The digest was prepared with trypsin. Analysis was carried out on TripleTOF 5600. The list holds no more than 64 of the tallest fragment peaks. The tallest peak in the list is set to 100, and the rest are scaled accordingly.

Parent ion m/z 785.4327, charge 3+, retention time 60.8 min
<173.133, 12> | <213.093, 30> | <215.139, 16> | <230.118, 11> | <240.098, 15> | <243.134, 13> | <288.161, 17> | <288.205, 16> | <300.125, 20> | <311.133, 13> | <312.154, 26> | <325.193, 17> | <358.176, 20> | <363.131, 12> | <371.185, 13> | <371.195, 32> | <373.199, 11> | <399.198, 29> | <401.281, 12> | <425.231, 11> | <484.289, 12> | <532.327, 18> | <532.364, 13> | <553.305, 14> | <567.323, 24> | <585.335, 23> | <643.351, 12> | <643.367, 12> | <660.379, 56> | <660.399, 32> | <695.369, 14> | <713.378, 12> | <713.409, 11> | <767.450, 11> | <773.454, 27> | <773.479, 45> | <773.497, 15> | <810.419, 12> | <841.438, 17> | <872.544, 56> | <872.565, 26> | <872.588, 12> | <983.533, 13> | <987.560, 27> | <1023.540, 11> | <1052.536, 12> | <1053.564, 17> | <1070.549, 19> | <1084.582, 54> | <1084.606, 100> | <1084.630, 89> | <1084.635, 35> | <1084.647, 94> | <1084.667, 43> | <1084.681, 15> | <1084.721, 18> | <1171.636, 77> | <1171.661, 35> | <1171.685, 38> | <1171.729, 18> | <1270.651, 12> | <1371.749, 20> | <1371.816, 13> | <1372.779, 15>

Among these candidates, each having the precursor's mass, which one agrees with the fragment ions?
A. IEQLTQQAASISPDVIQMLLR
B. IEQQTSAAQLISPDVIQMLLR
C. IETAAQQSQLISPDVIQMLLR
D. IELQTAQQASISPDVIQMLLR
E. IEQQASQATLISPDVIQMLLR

IEQLTQQAASISPDVIQMLLR, listed as A. b and y ions matched in the spectrum: 19 for A, 13 for B, 12 for C, 16 for D and 13 for E.

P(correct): 99%
Labelled peaks: {"y2": 288.205, "y3": 401.281, "y4": 532.327, "y5": 660.379, "y6": 773.479, "y7": 872.544, "y8": 987.560, "y9": 1084.606, "y10": 1171.661, "y12": 1371.749, "b2": 243.134, "b3": 371.195, "b4": 484.289, "b5": 585.335, "b6": 713.378, "b7": 841.438, "b9": 983.533, "b10": 1070.549, "b12": 1270.651, "y5-NH3": 643.367, "b5-H2O": 567.323, "b6-H2O": 695.369, "b10-H2O": 1052.536, "a2": 215.139, "internal AAS": 230.118, "internal SIS": 288.161, "internal SPD": 300.125, "internal PDV": 312.154, "internal TQQ": 358.176, "internal QQAA": 399.198, "internal PDVIQ": 553.305}